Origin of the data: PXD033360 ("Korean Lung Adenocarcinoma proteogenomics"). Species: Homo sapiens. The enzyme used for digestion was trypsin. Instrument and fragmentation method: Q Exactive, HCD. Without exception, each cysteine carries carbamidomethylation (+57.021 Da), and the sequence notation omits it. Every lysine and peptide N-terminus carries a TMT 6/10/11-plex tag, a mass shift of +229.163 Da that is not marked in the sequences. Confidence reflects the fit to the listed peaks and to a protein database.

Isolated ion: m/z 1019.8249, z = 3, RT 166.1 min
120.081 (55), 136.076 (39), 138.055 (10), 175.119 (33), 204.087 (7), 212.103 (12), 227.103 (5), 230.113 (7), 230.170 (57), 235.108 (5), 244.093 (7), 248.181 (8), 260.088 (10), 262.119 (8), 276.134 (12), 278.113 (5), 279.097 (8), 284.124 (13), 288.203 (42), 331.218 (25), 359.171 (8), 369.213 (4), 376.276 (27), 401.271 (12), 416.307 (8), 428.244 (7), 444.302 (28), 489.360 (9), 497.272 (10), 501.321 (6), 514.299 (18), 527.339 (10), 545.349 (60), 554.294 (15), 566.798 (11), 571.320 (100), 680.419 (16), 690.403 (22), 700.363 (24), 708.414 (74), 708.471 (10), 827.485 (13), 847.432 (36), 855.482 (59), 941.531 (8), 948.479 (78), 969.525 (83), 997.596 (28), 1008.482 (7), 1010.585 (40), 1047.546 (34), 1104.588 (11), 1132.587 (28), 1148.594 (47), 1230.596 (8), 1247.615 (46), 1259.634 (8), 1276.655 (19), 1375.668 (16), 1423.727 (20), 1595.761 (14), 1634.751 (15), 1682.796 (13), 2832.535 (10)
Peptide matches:
1. TLTYFNYDQSGDFQTVTFEGPEIR, 0.99
Monoisotopic mass: 3056.4606 Da
Error: -2.5 ppm
Bonds covered: 21 of 23
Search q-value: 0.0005
Source protein: Collagen alpha-1(XIV) chain (COL14A1, Q05707)
Protein's organism: Homo sapiens
Neutral mass: 3056.453 Da
Order not fixed by the main ion series: G11-D12, P21-E22
Assigned peaks:
  571.320 y5
  969.525 b6
  948.479 y8
  708.414 b4
  545.349 b3
  855.482 b5
  230.170 intact tag
  120.081 imm. F
  1148.594 y10
  1247.615 b8
  288.203 y2
  136.076 imm. Y
  847.432 y7
  1047.546 y9
  175.119 y1
  444.302 b2
  1132.587 b7
  331.218 b1
  700.363 y6
  690.403 b4-H2O
  1423.727 y12
  1276.655 y11
  514.299 y4
  680.419 a4
  1375.668 b9
  554.294 y5-NH3
  1634.751 b12
  1595.761 y14
  1682.796 y15
  827.485 a5
  284.124 int(EGP)
  276.134 int(FQ)
  212.103 int(QT-H2O)
  1104.588 a7
  497.272 y4-NH3
  527.339 b3-H2O
  260.088 int(SGD)
  1230.596 b8-NH3
  262.119 int(FN)
  1259.634 y11-NH3
  941.531 a6
  416.307 a2
  279.097 int(YD)
  244.093 int(DQ)
  230.113 int(QT)
  278.113 int(NY)
  227.103 int(PE)